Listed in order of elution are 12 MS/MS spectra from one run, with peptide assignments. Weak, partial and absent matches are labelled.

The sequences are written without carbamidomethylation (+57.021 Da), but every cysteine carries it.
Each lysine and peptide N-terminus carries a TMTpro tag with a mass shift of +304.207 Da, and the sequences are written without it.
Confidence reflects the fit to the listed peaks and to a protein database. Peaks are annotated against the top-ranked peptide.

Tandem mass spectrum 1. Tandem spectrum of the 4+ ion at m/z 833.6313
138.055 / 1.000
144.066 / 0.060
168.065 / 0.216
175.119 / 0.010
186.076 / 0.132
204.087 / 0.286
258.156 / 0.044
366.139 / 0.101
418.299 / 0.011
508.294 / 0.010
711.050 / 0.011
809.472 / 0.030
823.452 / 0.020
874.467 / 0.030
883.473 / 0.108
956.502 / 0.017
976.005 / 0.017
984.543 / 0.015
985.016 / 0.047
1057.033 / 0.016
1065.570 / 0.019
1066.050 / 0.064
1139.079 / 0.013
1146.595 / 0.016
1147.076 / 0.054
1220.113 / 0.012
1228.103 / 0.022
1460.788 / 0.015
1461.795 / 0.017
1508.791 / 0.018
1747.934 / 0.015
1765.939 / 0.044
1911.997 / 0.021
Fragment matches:
138.055: ox HexNAc fragment
144.066: ox HexNAc fragment
168.065: ox HexNAc-2H2O
175.119: y1
186.076: ox HexNAc-H2O
204.087: ox HexNAc
258.156: y2-H2O
366.139: ox HexHexNAc
418.299: b1
809.472: b4
883.473: Y1++
956.502: Y1+Fuc++
985.016: Y2++
1066.050: Y3++
1147.076: Y4++
1228.103: Y5++
1765.939: Y1
1911.997: Y1+Fuc
Peptide matches:
1) LYLDHNN[+1768.6395]LTR 0.90
Elemental formula: C131[13C]7H224N22[15N]2O69 | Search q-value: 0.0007 | Protein match: Fibromodulin (FMOD, Q06828) | Protein's organism: Homo sapiens | Neutral mass: 3330.496 Da

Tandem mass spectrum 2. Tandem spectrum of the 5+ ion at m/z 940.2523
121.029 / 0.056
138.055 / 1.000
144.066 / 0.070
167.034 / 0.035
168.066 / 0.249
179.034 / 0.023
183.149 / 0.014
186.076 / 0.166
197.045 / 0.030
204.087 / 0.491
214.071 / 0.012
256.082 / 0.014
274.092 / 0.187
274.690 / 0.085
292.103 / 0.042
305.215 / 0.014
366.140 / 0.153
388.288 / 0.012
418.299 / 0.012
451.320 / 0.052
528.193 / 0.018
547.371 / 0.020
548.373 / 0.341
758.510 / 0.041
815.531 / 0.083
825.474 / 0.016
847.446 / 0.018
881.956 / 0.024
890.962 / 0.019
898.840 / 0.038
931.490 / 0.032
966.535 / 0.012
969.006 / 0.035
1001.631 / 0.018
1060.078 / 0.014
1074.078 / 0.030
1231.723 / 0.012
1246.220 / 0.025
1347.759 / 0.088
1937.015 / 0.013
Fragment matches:
138.055: ox HexNAc fragment
144.066: ox HexNAc fragment
168.066: ox HexNAc-2H2O
186.076: ox HexNAc-H2O
204.087: ox HexNAc
274.092: ox NeuAc-H2O
274.690: y2++
292.103: ox NeuAc
305.215: whole tag
366.140: ox HexHexNAc
418.299: b1
451.320: y1
528.193: ox Hex2HexNAc
548.373: y2
758.510: y4
815.531: y5
898.840: Y1+++
966.535: Y2+++
1001.631: y7
1231.723: y9
1246.220: Y0++
1347.759: Y1++
Peptide matches:
1) LHINHNN[+2204.7724]LTESVGPLPK at M+1 0.90
Elemental formula: C183[13C]14H321N33[15N]4O92 | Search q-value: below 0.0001 | Protein match: Lumican (LUM, P51884) | Protein's organism: Homo sapiens | Neutral mass: 4696.225 Da (M+1 peak)

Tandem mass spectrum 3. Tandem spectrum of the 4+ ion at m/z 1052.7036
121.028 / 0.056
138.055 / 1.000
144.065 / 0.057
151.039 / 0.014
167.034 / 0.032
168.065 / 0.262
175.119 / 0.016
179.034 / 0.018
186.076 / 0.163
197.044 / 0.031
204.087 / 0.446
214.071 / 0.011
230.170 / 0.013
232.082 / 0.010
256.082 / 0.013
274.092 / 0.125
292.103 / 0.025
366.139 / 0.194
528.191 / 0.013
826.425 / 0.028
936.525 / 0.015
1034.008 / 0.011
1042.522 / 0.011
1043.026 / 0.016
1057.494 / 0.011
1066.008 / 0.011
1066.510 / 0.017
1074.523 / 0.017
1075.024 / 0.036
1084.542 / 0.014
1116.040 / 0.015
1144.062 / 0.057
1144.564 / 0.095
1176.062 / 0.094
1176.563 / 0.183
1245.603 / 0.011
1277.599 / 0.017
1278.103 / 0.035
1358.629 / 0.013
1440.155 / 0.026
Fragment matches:
138.055: ox HexNAc fragment
144.065: ox HexNAc fragment
168.065: ox HexNAc-2H2O
175.119: y1
186.076: ox HexNAc-H2O
204.087: ox HexNAc
274.092: ox NeuAc-H2O
292.103: ox NeuAc
366.139: ox HexHexNAc
528.191: ox Hex2HexNAc
826.425: b5
1057.494: b7
1074.523: y9-NH3
1144.564: y10-H2O
1176.062: Y1++
1176.563: Y1++ iso1
1277.599: Y2++
1278.103: Y2++ iso1
1358.629: Y3++
Peptide matches:
1) GTFTDCALANM[+15.9949]TEQIR carrying about 2060 Da of N-glycan of unsettled composition 0.90
Neutral mass: 4206.785 Da

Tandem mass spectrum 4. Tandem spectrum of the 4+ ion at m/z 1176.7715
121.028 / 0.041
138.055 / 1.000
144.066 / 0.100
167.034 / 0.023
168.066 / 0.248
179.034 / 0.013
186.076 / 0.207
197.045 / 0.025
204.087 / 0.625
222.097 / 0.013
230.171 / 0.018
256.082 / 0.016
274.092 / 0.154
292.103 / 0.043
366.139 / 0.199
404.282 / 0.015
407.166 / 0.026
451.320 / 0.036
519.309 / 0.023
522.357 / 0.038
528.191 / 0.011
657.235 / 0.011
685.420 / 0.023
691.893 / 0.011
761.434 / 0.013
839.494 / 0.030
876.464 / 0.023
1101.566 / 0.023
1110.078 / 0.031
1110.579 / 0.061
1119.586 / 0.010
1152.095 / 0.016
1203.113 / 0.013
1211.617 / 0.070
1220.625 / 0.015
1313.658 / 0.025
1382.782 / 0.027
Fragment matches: -
Peptide matches: unassigned
Neutral mass: 4703.057 Da

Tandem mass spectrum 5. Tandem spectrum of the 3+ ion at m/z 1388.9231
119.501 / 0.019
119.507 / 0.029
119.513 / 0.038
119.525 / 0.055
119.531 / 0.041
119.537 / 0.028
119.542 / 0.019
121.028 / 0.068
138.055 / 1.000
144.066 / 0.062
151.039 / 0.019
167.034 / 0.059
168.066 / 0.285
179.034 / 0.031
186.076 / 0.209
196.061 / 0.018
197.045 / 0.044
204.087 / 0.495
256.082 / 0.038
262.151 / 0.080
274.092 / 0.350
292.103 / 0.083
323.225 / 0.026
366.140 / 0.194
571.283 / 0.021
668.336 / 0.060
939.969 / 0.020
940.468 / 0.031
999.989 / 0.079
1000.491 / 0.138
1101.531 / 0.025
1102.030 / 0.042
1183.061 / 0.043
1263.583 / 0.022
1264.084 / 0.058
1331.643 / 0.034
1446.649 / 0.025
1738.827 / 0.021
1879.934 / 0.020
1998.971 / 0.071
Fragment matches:
138.055: ox HexNAc fragment
144.066: ox HexNAc fragment
168.066: ox HexNAc-2H2O
186.076: ox HexNAc-H2O
204.087: ox HexNAc
262.151: y2
274.092: ox NeuAc-H2O
292.103: ox NeuAc
366.140: ox HexHexNAc
571.283: y5
668.336: y6
999.989: Y1++
1000.491: Y1++ iso1
1101.531: y10
1263.583: Y4++
1264.084: Y4++ iso1
1998.971: Y1
Peptide matches:
1) FENQTGFPPPDSR with an N-glycan of about 2368 Da, composition not settled, taking the precursor as the M+1 isotope peak 0.90
Neutral mass: 4163.747 Da

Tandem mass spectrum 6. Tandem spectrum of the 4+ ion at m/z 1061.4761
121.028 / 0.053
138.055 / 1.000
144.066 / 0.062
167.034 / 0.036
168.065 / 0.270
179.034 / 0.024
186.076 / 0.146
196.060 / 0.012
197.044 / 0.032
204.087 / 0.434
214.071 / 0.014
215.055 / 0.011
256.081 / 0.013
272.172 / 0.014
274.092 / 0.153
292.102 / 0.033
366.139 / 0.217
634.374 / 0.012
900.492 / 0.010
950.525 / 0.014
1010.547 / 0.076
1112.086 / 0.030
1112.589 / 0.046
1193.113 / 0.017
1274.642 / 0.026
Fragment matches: -
Peptide matches: unidentified
Neutral mass: 4241.875 Da

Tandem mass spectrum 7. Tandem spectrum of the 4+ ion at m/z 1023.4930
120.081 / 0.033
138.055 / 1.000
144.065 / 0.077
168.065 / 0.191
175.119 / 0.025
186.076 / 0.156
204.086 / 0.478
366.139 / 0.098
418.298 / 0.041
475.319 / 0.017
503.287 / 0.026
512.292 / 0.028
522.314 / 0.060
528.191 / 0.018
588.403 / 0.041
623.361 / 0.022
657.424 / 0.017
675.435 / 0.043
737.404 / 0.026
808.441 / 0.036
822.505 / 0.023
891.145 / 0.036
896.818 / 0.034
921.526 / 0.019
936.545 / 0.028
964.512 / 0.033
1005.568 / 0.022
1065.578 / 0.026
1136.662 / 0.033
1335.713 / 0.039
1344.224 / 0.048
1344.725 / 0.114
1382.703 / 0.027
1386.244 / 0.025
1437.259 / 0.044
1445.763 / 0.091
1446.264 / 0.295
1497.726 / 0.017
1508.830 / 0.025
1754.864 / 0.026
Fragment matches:
120.081: immonium F
138.055: ox HexNAc fragment
144.065: ox HexNAc fragment
168.065: ox HexNAc-2H2O
175.119: y1
186.076: ox HexNAc-H2O
204.086: ox HexNAc
366.139: ox HexHexNAc
418.298: b1
475.319: b2
522.314: y4
528.191: ox Hex2HexNAc
588.403: b3
623.361: y5
657.424: b4-H2O
675.435: b4
737.404: y6
808.441: y7
822.505: b5
921.526: y8
936.545: b6
1005.568: b7-H2O
1065.578: y10
1136.662: b8
1344.224: Y0++
1344.725: Y0++ iso1
1445.763: Y1++
1446.264: Y1++ iso1
1508.830: b12
Peptide matches:
1) LGLSFNSISAVDNGSLANTPHLR carrying about 1404 Da of N-glycan of unsettled composition 0.90
Neutral mass: 4089.943 Da

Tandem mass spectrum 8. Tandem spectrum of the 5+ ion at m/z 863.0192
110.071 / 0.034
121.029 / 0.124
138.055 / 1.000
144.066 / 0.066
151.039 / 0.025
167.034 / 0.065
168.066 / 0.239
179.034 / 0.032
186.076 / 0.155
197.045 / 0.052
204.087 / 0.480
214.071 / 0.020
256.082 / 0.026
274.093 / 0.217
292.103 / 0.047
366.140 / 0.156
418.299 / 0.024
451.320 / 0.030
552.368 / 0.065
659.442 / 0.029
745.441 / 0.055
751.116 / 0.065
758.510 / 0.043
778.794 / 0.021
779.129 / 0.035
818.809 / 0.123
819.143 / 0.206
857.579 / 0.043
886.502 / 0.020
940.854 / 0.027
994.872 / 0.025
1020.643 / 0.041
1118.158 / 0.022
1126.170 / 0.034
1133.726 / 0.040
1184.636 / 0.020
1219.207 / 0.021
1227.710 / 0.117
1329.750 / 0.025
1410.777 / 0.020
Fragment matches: -
Peptide matches: none found
Neutral mass: 4310.060 Da

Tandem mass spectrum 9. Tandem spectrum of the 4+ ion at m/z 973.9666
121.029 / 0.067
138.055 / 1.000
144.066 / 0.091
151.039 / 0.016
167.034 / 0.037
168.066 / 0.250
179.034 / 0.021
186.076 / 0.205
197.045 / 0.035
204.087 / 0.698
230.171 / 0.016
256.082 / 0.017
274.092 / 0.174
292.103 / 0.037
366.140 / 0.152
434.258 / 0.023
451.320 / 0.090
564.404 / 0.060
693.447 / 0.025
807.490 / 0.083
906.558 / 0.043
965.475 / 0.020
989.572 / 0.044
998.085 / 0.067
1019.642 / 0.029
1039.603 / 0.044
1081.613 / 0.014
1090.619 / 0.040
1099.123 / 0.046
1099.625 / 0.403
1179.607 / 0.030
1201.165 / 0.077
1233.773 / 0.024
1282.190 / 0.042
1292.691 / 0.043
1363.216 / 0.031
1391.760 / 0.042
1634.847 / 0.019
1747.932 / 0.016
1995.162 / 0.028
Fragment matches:
138.055: ox HexNAc fragment
144.066: ox HexNAc fragment
168.066: ox HexNAc-2H2O
186.076: ox HexNAc-H2O
204.087: ox HexNAc
274.092: ox NeuAc-H2O
292.103: ox NeuAc
366.140: ox HexHexNAc
434.258: b1
451.320: y1
564.404: y2
693.447: y3
807.490: y4
906.558: y5
998.085: Y0++
1019.642: y6
1099.625: Y1++
1201.165: Y2++
1233.773: y8
1282.190: Y3++
1363.216: Y4++
1995.162: Y0
Peptide matches:
1) EVN[+1897.6821]DTLLVNELK 0.90
Elemental formula: C149[13C]14H272N22[15N]4O80 | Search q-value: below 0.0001 | Protein match: Periostin (POSTN, Q15063) | Protein's organism: Homo sapiens | Neutral mass: 3891.837 Da

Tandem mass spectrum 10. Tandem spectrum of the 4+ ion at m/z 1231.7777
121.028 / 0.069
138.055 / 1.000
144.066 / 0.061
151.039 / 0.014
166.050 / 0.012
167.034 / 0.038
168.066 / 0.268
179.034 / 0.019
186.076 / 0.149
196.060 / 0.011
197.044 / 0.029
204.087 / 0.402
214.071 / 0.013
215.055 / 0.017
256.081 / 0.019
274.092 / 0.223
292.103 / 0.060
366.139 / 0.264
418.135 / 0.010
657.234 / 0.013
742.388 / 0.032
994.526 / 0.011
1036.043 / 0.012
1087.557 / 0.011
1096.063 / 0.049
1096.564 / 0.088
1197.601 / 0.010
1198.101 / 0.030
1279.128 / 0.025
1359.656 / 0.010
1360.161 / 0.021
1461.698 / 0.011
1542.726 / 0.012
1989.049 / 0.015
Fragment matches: -
Peptide matches: no confident match
Neutral mass: 4923.082 Da

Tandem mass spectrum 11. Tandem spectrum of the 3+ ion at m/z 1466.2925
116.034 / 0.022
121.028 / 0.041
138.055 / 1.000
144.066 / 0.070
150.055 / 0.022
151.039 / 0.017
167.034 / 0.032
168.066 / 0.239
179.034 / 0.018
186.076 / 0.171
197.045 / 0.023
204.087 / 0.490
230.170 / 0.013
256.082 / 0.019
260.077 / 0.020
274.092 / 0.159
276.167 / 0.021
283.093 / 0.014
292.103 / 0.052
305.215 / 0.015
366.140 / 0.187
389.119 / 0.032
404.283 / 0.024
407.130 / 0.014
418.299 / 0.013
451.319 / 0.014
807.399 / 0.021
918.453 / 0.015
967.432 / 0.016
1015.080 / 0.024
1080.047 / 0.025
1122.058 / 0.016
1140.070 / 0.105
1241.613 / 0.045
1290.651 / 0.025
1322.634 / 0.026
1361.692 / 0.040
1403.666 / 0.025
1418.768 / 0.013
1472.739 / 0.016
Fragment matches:
138.055: ox HexNAc fragment
144.066: ox HexNAc fragment
168.066: ox HexNAc-2H2O
186.076: ox HexNAc-H2O
204.087: ox HexNAc
274.092: ox NeuAc-H2O
276.167: y2
292.103: ox NeuAc
305.215: whole tag
366.140: ox HexHexNAc
404.283: b1
807.399: b4
967.432: b5
1140.070: Y1++
1241.613: Y2++
1290.651: b8
1322.634: Y3++
1361.692: b9
1403.666: Y4++
Peptide matches:
1) VCQDCPLLAPLN[+2319.8358]DTR at M+1 0.90
Elemental formula: C170[13C]7H292N30[15N]2O91S2 | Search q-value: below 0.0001 | Protein match: Alpha-2-HS-glycoprotein (AHSG, P02765) | Protein's organism: Homo sapiens | Neutral mass: 4395.856 Da (M+1 peak)

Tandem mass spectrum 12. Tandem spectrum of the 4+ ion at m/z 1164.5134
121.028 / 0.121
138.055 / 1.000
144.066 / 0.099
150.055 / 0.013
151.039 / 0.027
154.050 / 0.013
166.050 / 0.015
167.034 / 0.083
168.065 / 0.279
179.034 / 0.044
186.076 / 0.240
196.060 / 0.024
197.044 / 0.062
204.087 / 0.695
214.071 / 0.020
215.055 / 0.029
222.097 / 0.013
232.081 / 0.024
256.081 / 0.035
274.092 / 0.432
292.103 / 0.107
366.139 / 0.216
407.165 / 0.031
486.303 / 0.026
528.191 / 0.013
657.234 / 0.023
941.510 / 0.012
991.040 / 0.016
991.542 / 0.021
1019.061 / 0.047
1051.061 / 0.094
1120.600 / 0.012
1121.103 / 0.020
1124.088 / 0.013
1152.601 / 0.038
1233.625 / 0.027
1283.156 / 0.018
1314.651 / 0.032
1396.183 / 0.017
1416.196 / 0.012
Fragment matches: -
Peptide matches: not identified
Neutral mass: 4654.024 Da

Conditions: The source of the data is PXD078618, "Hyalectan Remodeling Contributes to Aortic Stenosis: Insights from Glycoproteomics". The sample was obtained from Homo sapiens. The sample: material: aortic valve leaflet; extract: guanidine HCl extract, glycopeptide enriched (HILIC-Z); multiplexed groups: control valve, noncalcified and calcified regions of diseased valve, pooled reference. The peptides come from proteins digested with trypsin. The fragmentation method was HCD, and the measurements were made on Orbitrap Ascend.